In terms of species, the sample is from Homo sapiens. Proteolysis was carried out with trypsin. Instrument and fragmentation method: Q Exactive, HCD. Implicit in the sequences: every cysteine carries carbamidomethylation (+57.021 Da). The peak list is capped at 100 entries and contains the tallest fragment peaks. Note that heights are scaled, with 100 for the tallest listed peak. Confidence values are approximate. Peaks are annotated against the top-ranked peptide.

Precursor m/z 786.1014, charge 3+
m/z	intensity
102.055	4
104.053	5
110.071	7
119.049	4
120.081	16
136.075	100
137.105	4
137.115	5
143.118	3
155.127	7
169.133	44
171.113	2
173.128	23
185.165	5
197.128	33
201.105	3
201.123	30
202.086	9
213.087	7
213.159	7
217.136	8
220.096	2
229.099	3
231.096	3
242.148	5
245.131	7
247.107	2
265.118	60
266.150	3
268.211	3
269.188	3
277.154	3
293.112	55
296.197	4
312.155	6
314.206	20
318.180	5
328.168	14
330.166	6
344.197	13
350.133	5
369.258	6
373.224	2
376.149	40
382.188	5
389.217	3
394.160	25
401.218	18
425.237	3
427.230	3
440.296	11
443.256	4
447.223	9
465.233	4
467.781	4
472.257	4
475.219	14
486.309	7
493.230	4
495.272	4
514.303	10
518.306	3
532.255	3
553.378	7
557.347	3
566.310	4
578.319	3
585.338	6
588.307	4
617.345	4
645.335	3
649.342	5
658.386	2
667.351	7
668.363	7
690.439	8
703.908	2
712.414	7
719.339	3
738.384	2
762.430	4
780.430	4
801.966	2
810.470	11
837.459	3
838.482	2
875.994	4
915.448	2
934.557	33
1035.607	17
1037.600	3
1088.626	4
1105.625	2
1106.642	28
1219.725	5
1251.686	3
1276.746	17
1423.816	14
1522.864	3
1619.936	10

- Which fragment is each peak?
  136.075: Y immonium; 265.118: a2; 293.112: b2; 169.133: internal PV-CO; 376.149: b3-H2O; 197.128: internal PV; 934.557: y8; 201.123: internal TV; 1106.642: y10; 394.160: b3; 173.128: internal TV-CO; 314.206: internal TVI; 401.218: internal PVFG; 1276.746: y12; 1035.607: y9; 120.081: F immonium; 475.219: b4-H2O; 328.168: internal MPV; 1423.816: y13; 344.197: internal VIM; 810.470: y15²⁺; 440.296: y4; 514.303: internal PVFGI; 1619.936: y15; 217.136: internal IM-CO; 690.439: y6; 245.131: internal IM; 110.071: H immonium; 553.378: y5; 155.127: y1; 712.414: y13²⁺; 213.087: internal ET-H2O; 213.159: internal VI; 667.351: internal PFHIAT; 312.155: internal ETV-H2O; 369.258: y3; 585.338: internal PVFGIA; 330.166: internal ETV; 104.053: M immonium; 1219.725: y11; 382.188: internal PFH; 242.148: internal GIA; 137.115: y1-H2O; 318.180: internal FGI; 185.165: internal VI-CO; 465.233: a4; 493.230: b4; 102.055: E immonium; 495.272: internal PFHI; 296.197: internal TVI-H2O; 875.994: y16²⁺; 566.310: internal PFHIA; 588.307: b5-H2O; 780.430: parent-NH3³⁺; 1088.626: y10-H2O; 467.781: y8²⁺; 143.118: internal GI-CO; 229.099: internal MP; 231.096: internal ET; 719.339: b6-H2O; 268.211: y2; 518.306: y9²⁺; 389.217: internal FGIA; 201.105: internal MP-CO; 801.966: y15-NH3²⁺; 171.113: internal GI

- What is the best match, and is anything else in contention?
  YETVIMPVFGIATPFHIATIK(+8) - high, 99%

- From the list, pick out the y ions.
  y1, y2, y3, y4, y5, y6, y8, y9, y10, y11, y12, y13, y15 and y16.

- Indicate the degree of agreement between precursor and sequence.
  Calculation gives m/z 786.1003, hence an error of +1.3 ppm.

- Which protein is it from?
  FACT complex subunit SPT16 (SUPT16H, Q9Y5B9), residues 535 to 555.